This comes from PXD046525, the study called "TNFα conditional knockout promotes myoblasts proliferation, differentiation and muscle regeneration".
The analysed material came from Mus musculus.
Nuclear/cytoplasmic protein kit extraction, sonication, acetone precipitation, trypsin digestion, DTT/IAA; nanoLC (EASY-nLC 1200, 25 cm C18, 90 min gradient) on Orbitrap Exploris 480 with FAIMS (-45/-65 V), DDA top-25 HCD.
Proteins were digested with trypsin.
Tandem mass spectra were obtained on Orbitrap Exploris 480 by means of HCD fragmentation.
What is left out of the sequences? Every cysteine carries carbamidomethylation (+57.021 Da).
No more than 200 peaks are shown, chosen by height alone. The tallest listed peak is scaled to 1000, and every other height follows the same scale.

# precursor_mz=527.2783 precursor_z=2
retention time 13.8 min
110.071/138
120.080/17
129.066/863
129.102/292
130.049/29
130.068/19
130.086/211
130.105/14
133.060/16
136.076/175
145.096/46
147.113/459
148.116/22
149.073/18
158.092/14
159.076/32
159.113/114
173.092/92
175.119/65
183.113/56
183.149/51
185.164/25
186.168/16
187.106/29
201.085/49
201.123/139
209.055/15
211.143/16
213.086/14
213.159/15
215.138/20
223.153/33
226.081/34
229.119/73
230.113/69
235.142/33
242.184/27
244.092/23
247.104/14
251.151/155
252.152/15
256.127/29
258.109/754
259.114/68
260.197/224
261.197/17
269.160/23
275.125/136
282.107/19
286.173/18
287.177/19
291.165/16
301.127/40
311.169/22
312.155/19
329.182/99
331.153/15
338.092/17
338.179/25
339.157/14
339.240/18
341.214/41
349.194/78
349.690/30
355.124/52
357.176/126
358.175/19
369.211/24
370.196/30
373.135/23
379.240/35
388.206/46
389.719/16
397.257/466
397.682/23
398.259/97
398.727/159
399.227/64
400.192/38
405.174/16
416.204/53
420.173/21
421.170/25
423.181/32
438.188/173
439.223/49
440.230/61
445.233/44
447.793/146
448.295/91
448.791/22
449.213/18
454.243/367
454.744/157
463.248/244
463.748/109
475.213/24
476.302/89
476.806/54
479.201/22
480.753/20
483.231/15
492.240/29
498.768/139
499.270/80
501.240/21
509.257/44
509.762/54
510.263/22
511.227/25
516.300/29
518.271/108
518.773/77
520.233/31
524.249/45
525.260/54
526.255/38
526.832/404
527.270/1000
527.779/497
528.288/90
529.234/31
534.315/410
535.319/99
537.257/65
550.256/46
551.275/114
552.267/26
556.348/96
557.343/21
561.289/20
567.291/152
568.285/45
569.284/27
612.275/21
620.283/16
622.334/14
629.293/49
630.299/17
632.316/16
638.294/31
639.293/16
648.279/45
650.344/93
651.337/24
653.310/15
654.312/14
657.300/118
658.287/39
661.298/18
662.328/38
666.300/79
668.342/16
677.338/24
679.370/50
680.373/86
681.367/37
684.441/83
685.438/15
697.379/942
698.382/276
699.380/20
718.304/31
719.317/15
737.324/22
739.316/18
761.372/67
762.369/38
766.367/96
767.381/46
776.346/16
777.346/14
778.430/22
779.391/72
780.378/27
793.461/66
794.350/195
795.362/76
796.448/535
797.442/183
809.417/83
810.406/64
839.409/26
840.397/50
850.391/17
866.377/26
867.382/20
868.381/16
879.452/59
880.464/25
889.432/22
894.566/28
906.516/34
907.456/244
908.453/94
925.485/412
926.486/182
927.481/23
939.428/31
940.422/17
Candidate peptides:
1. HYHIDQLK, probability 95%
Molecular formula: C48H72N14O13
Calculated mass: 1052.5403 Da
Explained intensity: 17%
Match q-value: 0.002
Precursor neutral mass: 1052.542 Da
Residues whose order the peaks leave open: H1-Y2
Ion assignments:
  110.071 imm(H)
  129.102 y1-18
  130.086 y1-17
  136.076 imm(Y)
  147.113 y1
  148.116 y1 M+1
  242.184 y2-18
  260.197 y2
  261.197 y2 M+1
  301.127 b2
  397.682 b6^2+
  420.173 b3-18
  438.188 b3
  518.271 parent-18^2+
  518.773 parent-18^2+ M+1
  551.275 b4
  648.279 b5-18
  666.300 b5
  766.367 a6
  776.346 b6-18
  777.346 b6-18 M+1
  794.350 b6
  879.452 a7
  889.432 b7-18
  907.456 b7
  908.453 b7 M+1